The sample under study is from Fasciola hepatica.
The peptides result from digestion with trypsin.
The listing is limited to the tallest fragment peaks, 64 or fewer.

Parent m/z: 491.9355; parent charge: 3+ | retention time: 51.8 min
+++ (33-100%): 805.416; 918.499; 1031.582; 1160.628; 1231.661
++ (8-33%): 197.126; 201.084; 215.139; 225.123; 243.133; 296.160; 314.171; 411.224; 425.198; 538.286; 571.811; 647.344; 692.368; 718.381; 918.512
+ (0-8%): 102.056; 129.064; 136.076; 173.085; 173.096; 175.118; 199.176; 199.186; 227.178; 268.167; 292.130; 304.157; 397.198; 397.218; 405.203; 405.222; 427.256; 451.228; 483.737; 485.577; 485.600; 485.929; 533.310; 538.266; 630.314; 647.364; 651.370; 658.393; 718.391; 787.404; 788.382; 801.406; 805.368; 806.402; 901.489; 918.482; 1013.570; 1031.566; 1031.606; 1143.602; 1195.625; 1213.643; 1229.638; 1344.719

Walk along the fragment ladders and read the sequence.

Precursor neutral mass is 1472.785 Da (m/z 491.9355, charge state 3+).

y ladder from the C-terminus, baseline water + proton = 19.018:
y1 175.118: +156.100 = R
y2 304.157: +129.039 = E
y3 405.203: +101.046 = T
y4 533.310: +128.107 = K
y5 647.344: +114.034 = N
y6 718.381: +71.037 = A
y7 805.416: +87.035 = S
y8 918.499: +113.083 = L/I
y9 1031.582: +113.083 = L/I
y10 1160.628: +129.046 = E
y11 1231.661: +71.033 = A
Last y -> MH+ (whole peptide): 242.13 = a mass that would fit E + L/I, or K + N

Series: b; read from: N-terminus; start: a proton (1.007):
b2 243.133: +242.126 = a mass that would fit E + L/I, or K + N
b3 314.171: +71.038 = A

Combined: [gap 242.126]AELLSANKTER. These steps give only the mass of each gap. I and L are not distinguished.

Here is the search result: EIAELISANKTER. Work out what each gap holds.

Gap 242.126 -> EI (242.127)
Whole peptide: calculated 1472.783 Da, measured 1472.785.

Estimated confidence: near certain, 99%
Identified fragments: a1 (102.056); y1 (175.118); a2 (215.139); b2-H2O (225.123); b2 (243.133); b3-H2O (296.160); y2 (304.157); b3 (314.171); y3 (405.203); y11^3 (411.224); b4-H2O (425.198); IAEL internal (427.256); prec-H2O^3 (485.929); y4 (533.310); b5-H2O (538.286); y10-H2O^2 (571.811); y5-NH3 (630.314); y5 (647.344); b6-H2O (651.370); y6 (718.381); y7-H2O (787.404); y7-NH3 (788.382); y7 (805.416); y8 (918.499); y9-H2O (1013.570); y9 (1031.582); y10-NH3 (1143.602); y10 (1160.628); y11-H2O (1213.643); y11 (1231.661)